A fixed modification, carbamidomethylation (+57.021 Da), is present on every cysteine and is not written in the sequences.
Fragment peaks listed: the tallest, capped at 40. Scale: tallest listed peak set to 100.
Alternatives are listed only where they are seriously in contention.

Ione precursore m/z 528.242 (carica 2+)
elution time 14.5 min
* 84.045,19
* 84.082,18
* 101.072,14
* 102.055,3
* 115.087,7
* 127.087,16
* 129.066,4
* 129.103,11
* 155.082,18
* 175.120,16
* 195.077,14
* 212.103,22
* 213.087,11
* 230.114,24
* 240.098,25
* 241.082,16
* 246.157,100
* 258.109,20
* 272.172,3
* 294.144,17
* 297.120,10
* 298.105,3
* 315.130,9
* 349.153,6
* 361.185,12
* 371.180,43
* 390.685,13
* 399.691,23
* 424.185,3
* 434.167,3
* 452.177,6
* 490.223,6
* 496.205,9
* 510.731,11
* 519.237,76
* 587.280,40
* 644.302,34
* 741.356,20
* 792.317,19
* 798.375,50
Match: QEGPGPEDAR (prob. 99%)
Modifications: none | Explained intensity: 88% | Bond coverage: 8 of 9 | Protein's organism: Homo sapiens | Precursor neutral mass: 1054.469 Da | Order taken from the database: Q1-E2
What each peak is:
* 84.045,19 = imm. E-H2O
* 84.082,18 = n/a
* 101.072,14 = a1
* 102.055,3 = imm. E
* 115.087,7 = n/a
* 127.087,16 = internal GP-CO
* 129.066,4 = n/a
* 129.103,11 = n/a
* 155.082,18 = internal GP
* 175.120,16 = y1
* 195.077,14 = n/a
* 212.103,22 = internal GPG
* 213.087,11 = n/a
* 230.114,24 = a2
* 240.098,25 = b2-H2O
* 241.082,16 = b2-NH3
* 246.157,100 = y2
* 258.109,20 = b2
* 272.172,3 = n/a
* 294.144,17 = y5²⁺
* 297.120,10 = b3-H2O
* 298.105,3 = b3-NH3
* 315.130,9 = b3
* 349.153,6 = n/a
* 361.185,12 = y3
* 371.180,43 = y7²⁺
* 390.685,13 = y8-H2O²⁺
* 399.691,23 = y8²⁺
* 424.185,3 = n/a
* 434.167,3 = n/a
* 452.177,6 = b5-NH3
* 490.223,6 = y4
* 496.205,9 = internal PGPED
* 510.731,11 = n/a
* 519.237,76 = precursor-H2O²⁺
* 587.280,40 = y5
* 644.302,34 = y6
* 741.356,20 = y7
* 792.317,19 = b8-H2O
* 798.375,50 = y8

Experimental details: Taxonomy: Homo sapiens. Recorded for this sample: treatment: SP1 motif DNA; method: label-free; reduction/alkylation: DTT and iodoacetamide. Digestion enzyme: trypsin. Precursors were fragmented using HCD.